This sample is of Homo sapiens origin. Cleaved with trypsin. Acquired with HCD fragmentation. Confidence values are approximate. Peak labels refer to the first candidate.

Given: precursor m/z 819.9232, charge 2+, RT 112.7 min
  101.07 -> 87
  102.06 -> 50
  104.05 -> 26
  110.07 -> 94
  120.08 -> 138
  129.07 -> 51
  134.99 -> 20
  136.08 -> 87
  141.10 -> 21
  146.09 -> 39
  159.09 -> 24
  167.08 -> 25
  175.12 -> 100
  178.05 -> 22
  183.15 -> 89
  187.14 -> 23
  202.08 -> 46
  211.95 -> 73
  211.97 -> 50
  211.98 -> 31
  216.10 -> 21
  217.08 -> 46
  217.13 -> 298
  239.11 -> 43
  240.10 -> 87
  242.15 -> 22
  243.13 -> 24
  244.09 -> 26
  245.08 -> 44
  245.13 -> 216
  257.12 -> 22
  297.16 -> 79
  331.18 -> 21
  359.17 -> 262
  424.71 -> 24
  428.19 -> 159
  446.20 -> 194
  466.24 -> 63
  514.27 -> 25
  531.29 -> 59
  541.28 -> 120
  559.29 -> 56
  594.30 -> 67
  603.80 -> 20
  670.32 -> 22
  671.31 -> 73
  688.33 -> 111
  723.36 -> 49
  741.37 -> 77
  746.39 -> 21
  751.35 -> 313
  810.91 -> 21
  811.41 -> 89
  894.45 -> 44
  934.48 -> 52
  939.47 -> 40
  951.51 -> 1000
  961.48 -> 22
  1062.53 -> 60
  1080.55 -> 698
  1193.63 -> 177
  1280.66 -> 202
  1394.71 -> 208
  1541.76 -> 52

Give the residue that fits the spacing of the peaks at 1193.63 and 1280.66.
Difference 87.03, in line with serine (S) (residue mass 87.03).

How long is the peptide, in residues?
Residue count: 13.

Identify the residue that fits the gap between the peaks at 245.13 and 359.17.
The two peaks differ by 114.04; this matches asparagine (N), residue mass 114.04.

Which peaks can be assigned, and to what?
y1 175.12
y3 466.24
y4 594.30
y5 741.37
y7 951.51
y8 1080.55
y9 1193.63
y10 1280.66
y11 1394.71
b2 245.13
b3 359.17
b4 446.20
b5 559.29
b6 688.33
y7-NH3 934.48
y8-H2O 1062.53
b4-H2O 428.19
b5-H2O 541.28
b6-H2O 670.32
b6-NH3 671.31
a2 217.13
a3 331.18
a5 531.29
precursor-H2O 2+ 810.91
precursor-NH3 2+ 811.41
internal NS 202.08
internal IE 243.13
immonium Q 101.07
immonium E 102.06
immonium F 120.08
immonium Y 136.08

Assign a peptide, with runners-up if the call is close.
PFNSIEPLFQYQR
Posterior probability: 0.99

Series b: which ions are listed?
b2, b3, b4, b5 and b6.

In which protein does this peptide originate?
Zinc finger protein 333 (ZNF333, Q96JL9), residues 318 to 330.

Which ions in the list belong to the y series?
y1, y3, y4, y5, y7, y8, y9, y10 and y11.